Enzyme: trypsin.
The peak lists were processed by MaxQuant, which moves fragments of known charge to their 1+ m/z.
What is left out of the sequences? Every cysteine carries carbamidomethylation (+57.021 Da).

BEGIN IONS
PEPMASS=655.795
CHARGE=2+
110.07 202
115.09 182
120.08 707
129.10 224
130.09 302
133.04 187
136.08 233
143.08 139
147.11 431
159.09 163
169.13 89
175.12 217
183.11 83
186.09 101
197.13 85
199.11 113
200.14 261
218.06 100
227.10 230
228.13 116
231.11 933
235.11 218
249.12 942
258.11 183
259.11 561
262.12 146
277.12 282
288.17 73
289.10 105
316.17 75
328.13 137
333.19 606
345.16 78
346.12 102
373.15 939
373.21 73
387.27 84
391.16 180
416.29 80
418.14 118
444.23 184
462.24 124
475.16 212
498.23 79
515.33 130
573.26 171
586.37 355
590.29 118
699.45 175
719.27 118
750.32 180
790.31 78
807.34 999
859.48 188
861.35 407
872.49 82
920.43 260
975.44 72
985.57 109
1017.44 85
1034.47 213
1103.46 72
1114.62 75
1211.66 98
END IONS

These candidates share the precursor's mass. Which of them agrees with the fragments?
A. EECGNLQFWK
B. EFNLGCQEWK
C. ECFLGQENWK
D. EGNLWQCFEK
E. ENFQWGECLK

Option B. Per candidate, the matched b and y ions number 2 for A, 10 for B, 2 for C, 1 for D and 3 for E.

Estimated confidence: 99%
Assigned peaks: 147.11 y1; 333.19 y2; 462.24 y3; 590.29 y4; 750.32 y5; 807.34 y6; 920.43 y7; 1034.47 y8; 277.12 b2; 391.16 b3; 129.10 y1-H2O; 130.09 y1-NH3; 316.17 y2-NH3; 444.23 y3-H2O; 573.26 y4-NH3; 790.31 y6-NH3; 1017.44 y8-NH3; 259.11 b2-H2O; 373.15 b3-H2O; 249.12 a2; 200.14 int. NL-CO; 218.06 int. GC; 228.13 int. NL; 258.11 int. QE; 262.12 int. FN; 289.10 int. CQ; 346.12 int. GCQ; 418.14 int. CQE; 475.16 int. GCQE; 120.08 immonium F; 133.04 immonium C(cam); 159.09 immonium W